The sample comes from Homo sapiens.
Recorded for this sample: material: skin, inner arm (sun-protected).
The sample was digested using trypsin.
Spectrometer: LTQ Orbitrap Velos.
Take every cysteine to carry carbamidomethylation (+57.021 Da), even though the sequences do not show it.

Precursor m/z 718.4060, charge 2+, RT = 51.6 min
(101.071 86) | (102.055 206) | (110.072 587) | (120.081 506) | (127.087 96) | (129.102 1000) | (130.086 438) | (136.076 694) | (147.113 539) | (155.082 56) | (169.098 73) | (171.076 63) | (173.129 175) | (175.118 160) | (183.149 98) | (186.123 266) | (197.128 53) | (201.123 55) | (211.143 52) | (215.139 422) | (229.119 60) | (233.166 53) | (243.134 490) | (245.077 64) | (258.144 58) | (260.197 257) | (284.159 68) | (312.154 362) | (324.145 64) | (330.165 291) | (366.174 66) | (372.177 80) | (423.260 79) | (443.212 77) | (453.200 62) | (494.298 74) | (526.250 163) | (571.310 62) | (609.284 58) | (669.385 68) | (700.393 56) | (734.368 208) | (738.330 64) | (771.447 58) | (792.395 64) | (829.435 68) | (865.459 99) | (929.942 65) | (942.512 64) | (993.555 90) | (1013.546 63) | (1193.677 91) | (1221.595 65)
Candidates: no peptide assigned
Neutral mass: 1434.797 Da